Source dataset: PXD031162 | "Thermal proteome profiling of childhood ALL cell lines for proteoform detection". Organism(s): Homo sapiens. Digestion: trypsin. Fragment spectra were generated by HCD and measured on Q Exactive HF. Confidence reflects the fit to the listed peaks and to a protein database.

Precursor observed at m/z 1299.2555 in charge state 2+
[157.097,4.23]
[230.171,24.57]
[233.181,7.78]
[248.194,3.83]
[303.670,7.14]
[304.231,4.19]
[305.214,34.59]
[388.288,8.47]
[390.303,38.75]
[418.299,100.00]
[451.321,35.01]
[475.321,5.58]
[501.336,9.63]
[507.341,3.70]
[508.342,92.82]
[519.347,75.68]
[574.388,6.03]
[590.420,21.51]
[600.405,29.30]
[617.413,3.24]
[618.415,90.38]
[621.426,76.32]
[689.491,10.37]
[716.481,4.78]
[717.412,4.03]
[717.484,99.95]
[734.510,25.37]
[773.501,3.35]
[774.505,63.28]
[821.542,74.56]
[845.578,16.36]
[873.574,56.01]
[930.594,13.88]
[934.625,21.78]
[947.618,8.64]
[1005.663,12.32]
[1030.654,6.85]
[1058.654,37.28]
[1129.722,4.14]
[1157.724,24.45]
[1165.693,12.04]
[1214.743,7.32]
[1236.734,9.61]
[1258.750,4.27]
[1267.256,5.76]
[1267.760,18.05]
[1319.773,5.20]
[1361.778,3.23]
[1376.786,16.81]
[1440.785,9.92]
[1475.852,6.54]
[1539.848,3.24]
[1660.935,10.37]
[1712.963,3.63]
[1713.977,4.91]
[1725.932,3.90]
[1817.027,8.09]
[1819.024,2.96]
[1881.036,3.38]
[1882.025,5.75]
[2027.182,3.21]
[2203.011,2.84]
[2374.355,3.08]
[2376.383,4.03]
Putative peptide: (+304.21)-ITVVGVGQVGM(+15.99)AC(+57.02)AISILGK(+304.21)
Confidence in the match: 0.99
Other candidates: none
Chemical formula: C102[13C]14H203N25[15N]4O32S2; Monoisotopic mass: 2596.4941 Da; Error: +0.9 ppm; Share of listed intensity explained: 90%; Bond coverage: 19 of 19; From protein: L-lactate dehydrogenase B chain (LDHB, P07195); Neutral mass: 2596.496 Da
Marked peaks:
[157.097,4.23] <internal VG>
[230.171,24.57] <unassigned>
[233.181,7.78] <unassigned>
[248.194,3.83] <unassigned>
[303.670,7.14] <unassigned>
[304.231,4.19] <unassigned>
[305.214,34.59] <cleaved tag>
[388.288,8.47] <unassigned>
[390.303,38.75] <a1>
[418.299,100.00] <b1>
[451.321,35.01] <y1>
[475.321,5.58] <unassigned>
[501.336,9.63] <b2-H2O>
[507.341,3.70] <unassigned>
[508.342,92.82] <y2>
[519.347,75.68] <b2>
[574.388,6.03] <unassigned>
[590.420,21.51] <a3>
[600.405,29.30] <b3-H2O>
[617.413,3.24] <unassigned>
[618.415,90.38] <b3>
[621.426,76.32] <y3>
[689.491,10.37] <a4>
[716.481,4.78] <unassigned>
[717.412,4.03] <unassigned>
[717.484,99.95] <b4>
[734.510,25.37] <y4>
[773.501,3.35] <unassigned>
[774.505,63.28] <b5>
[821.542,74.56] <y5>
[845.578,16.36] <a6>
[873.574,56.01] <b6>
[930.594,13.88] <b7>
[934.625,21.78] <y6>
[947.618,8.64] <unassigned>
[1005.663,12.32] <y7>
[1030.654,6.85] <a8>
[1058.654,37.28] <b8>
[1129.722,4.14] <a9>
[1157.724,24.45] <b9>
[1165.693,12.04] <y8>
[1214.743,7.32] <b10>
[1236.734,9.61] <y9>
[1258.750,4.27] <unassigned>
[1267.256,5.76] <precursor-CH4SO++>
[1267.760,18.05] <unassigned>
[1319.773,5.20] <y10-CH4SO>
[1361.778,3.23] <b11>
[1376.786,16.81] <y11-CH4SO>
[1440.785,9.92] <y11>
[1475.852,6.54] <y12-CH4SO>
[1539.848,3.24] <y12>
[1660.935,10.37] <y14-CH4SO>
[1712.963,3.63] <b15-CH4SO>
[1713.977,4.91] <b15-CH4SO 13C>
[1725.932,3.90] <unassigned>
[1817.027,8.09] <y16-CH4SO>
[1819.024,2.96] <unassigned>
[1881.036,3.38] <y16>
[1882.025,5.75] <y16 13C>
[2027.182,3.21] <unassigned>
[2203.011,2.84] <unassigned>
[2374.355,3.08] <unassigned>
[2376.383,4.03] <unassigned>